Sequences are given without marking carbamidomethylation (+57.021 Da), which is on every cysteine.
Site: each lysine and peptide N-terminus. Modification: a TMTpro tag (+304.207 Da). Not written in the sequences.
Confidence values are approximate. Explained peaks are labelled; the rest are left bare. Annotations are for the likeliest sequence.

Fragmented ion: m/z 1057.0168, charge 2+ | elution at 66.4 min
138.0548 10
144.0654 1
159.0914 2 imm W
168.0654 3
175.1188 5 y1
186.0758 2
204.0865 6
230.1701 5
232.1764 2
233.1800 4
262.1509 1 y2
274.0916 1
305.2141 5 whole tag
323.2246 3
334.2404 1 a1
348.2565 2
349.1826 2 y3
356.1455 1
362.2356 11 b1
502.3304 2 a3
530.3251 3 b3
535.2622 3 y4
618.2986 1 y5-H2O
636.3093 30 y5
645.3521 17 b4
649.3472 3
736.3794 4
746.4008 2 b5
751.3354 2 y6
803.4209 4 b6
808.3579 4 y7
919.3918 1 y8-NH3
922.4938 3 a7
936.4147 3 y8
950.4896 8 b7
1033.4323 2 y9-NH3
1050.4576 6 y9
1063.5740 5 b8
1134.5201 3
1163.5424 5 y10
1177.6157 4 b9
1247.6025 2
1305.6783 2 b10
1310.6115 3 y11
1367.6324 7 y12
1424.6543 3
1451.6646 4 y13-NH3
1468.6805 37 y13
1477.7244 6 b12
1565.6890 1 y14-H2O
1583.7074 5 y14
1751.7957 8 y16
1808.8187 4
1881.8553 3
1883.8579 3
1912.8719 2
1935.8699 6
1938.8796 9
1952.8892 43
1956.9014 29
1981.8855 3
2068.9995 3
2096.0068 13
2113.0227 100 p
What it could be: {"GPADTGFLNQGDTWSSR": "confident, 99%"}
Elemental formula: C85[13C]7H138N24[15N]2O31
Monoisotopic mass: 2112.0197 Da
Precursor mass error: -0.3 ppm
Matched intensity: 64%
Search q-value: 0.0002
Neutral mass: 2112.019 Da
Residues whose order the peaks leave open: P2-A3

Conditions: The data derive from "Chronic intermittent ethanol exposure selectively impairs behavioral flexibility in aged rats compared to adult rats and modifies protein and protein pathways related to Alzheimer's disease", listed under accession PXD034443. This sample is of Rattus norvegicus origin. The sample: material: hippocampus; time: aged (70 weeks old at start); tmt mix: ethanol gavage and water gavage rats; fraction: 21. Proteins were cut into peptides with trypsin. Instrument of acquisition: Q Exactive HF.